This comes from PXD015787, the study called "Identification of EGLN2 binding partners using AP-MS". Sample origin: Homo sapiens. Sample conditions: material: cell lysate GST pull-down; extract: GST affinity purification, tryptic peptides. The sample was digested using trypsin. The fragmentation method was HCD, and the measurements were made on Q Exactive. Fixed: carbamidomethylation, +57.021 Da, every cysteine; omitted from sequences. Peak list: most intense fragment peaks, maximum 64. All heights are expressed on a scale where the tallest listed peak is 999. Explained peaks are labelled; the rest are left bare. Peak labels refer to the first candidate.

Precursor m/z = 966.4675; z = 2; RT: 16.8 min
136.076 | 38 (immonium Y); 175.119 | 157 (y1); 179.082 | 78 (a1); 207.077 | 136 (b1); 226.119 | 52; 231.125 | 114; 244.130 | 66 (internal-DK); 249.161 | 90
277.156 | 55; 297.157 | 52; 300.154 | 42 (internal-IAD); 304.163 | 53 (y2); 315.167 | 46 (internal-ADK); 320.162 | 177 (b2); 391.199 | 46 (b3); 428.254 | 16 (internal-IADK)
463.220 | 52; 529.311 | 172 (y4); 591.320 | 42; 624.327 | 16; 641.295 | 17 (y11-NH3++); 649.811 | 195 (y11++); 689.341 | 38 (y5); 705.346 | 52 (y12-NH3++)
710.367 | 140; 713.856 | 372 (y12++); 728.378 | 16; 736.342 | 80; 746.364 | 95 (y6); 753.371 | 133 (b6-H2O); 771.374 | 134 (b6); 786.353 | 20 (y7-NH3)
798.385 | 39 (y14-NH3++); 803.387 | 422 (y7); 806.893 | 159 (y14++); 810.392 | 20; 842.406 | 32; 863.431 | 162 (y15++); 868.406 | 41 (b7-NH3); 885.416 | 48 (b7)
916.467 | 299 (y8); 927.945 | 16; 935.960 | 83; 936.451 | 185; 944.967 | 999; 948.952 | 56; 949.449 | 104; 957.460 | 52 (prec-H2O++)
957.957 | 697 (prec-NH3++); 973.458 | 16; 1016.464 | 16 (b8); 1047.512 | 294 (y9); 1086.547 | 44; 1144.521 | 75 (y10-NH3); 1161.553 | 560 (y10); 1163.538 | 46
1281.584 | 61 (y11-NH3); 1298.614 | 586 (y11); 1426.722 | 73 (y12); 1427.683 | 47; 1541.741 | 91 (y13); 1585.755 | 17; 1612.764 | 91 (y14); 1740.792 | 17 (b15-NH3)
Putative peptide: [Carbamyl]-YIADKHNMLGGCPKER - 90%
Mods: carbamylation on the N-terminus
Chemical formula: C81H130N26O25S2
Share of listed intensity explained: 71%
Cleavages seen: 14 of 15
Protein's organism: Schistosoma japonicum
Measured neutral mass: 1930.920 Da